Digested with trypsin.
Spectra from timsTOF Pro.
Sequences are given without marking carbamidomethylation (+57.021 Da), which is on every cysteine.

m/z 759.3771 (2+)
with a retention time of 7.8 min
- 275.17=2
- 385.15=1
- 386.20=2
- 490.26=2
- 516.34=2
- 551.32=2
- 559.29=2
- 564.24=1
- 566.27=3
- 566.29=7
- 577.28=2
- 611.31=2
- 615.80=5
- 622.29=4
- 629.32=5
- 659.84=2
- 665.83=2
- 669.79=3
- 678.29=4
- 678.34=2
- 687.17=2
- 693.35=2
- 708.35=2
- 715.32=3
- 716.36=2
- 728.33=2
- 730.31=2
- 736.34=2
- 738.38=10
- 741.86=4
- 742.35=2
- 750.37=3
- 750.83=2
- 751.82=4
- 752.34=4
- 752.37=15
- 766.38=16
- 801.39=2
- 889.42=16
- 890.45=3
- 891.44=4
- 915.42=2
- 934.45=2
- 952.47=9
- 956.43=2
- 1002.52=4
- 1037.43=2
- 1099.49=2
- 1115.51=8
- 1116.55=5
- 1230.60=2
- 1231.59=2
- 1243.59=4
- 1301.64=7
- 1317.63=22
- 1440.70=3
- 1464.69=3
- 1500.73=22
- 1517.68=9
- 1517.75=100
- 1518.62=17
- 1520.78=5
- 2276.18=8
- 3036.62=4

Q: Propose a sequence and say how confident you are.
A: SISNNLHWYQQK (0.99)

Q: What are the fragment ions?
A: [(275.17, "y2"), (386.20, "y3-NH3"), (566.29, "y4"), (611.31, "b6-H2O"), (615.80, "y9(2+)"), (622.29, "b10(2+)"), (629.32, "b6"), (738.38, "a7"), (750.37, "precursor-H2O(2+)"), (752.37, "y5"), (766.38, "b7"), (889.42, "y6"), (934.45, "b8-H2O"), (952.47, "b8"), (1002.52, "y7"), (1115.51, "b9"), (1116.55, "y8"), (1230.60, "y9"), (1243.59, "b10"), (1317.63, "y10"), (1517.75, "precursor")]

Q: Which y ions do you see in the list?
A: y2, y4, y5, y6, y7, y8, y9 and y10.

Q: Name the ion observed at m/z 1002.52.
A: m/z 1002.52 is labelled y7, which refers to the last 7 residues (LHWYQQK), charge 1+.

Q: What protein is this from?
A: Immunoglobulin kappa chain variable 5-43 (Igkv5-43, A0A0B4J1J2), residues 48 to 59.